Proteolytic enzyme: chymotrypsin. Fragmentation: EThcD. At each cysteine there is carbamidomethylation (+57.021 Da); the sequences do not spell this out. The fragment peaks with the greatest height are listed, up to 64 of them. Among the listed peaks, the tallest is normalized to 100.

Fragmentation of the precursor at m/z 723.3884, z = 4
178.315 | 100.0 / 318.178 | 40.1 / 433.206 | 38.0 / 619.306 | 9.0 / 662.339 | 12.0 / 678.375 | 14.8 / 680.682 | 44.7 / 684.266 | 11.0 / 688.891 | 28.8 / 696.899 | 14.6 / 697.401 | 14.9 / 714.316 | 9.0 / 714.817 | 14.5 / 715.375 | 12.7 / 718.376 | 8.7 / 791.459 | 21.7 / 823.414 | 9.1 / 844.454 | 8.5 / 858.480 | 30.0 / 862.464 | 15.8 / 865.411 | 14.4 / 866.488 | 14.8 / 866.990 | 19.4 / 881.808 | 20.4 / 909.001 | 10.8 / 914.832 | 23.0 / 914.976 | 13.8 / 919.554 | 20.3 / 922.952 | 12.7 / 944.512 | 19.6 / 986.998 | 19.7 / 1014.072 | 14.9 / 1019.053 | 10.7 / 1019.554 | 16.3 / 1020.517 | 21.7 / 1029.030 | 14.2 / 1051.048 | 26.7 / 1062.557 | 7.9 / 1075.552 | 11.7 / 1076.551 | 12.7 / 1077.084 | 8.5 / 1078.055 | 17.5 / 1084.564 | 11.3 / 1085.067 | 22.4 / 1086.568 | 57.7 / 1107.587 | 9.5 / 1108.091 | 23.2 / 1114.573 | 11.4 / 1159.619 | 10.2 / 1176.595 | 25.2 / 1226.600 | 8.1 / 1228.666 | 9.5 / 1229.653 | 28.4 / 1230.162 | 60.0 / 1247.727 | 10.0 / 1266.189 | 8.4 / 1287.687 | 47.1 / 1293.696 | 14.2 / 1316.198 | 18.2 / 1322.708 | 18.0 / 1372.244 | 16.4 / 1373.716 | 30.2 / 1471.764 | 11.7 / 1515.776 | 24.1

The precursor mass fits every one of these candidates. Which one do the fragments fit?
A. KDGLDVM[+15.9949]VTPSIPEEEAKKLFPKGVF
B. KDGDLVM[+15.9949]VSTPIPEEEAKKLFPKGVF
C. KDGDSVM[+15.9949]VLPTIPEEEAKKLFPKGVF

Candidate C. Matching the b, y, c and z ions to the spectrum gives 22 for A, 24 for B and 28 for C.

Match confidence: 0.99
Peaks accounted for:
* 318.18 = c3
* 433.21 = c4
* 619.31 = c6
* 678.38 = z6
* 688.89 = z12++
* 696.90 = y12++
* 697.40 = y12++ M+1
* 791.46 = z7
* 858.48 = z15++
* 865.41 = c8
* 866.49 = y15++
* 866.99 = y15++ M+1
* 881.81 = c24+++
* 909.00 = z16++
* 914.83 = c25+++
* 919.55 = z8
* 922.95 = c17++
* 987.00 = c18++
* 1014.07 = z18++
* 1051.05 = c19++
* 1075.55 = c10
* 1076.55 = c10 M+1
* 1107.59 = c20++
* 1108.09 = c20++ M+1
* 1176.60 = c11
* 1229.65 = c22++
* 1230.16 = c22++ M+1
* 1247.73 = z11
* 1287.69 = z23++
* 1293.70 = c23++
* 1316.20 = z24++
* 1373.72 = z25++
* 1515.78 = c14